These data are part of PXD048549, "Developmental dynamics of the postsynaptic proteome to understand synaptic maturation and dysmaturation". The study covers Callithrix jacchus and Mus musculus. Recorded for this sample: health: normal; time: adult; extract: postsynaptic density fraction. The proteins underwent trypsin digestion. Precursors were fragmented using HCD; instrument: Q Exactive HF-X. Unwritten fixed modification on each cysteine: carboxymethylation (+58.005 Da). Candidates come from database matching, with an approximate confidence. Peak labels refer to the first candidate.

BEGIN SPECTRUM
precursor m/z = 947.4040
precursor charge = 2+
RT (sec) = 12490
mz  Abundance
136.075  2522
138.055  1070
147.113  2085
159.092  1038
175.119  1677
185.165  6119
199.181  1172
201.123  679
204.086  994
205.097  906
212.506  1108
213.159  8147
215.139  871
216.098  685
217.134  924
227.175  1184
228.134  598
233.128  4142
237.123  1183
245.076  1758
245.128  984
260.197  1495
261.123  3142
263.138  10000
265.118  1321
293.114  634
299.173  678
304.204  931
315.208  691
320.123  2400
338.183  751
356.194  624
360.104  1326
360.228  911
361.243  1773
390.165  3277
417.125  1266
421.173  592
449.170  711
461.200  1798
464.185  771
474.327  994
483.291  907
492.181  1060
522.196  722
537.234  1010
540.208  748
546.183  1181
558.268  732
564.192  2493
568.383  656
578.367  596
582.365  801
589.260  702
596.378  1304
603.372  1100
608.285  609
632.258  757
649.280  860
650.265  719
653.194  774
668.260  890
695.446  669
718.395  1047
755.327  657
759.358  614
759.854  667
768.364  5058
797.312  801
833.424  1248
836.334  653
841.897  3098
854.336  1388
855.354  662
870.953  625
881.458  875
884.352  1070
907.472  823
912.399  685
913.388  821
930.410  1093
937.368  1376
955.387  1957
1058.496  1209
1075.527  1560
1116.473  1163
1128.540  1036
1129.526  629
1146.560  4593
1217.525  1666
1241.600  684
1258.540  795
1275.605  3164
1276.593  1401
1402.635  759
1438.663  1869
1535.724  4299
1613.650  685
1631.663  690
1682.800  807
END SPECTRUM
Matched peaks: 175.12 -> y1 +R | 338.18 -> y2 +Y | 1128.54 -> y9 | 1241.60 -> y10 +L | 1402.64 -> y11 +C | 492.18 -> b4 | 653.19 -> b5 +C | 464.19 -> a4 | 136.08 -> immonium Y
Putative peptide: [Gln->pyro-Glu]-QNEHCLTNFDLAEYR (0.90)
Elemental formula: C81H116N22O29S; Monoisotopic mass: 1892.7999 Da; Mass error: -3.4 ppm; Precursor neutral mass: 1892.793 Da; Residues the ladder does not order: Q1-H4, T7-E13
Another precursor seems to contribute: VIFPYEAQNDDELTIK, 2+, precursor 947.98. Ions: 147.11 -> y1 | 213.16 -> b2 | 260.20 -> y2 | 360.23 -> b3 | 361.24 -> y3 | 474.33 -> y4 | 603.37 -> y5 | 718.40 -> y6 | 833.42 -> y7 | 1075.53 -> y9 | 1146.56 -> y10 | 1275.61 -> y11 | 1438.66 -> y12 | 1535.72 -> y13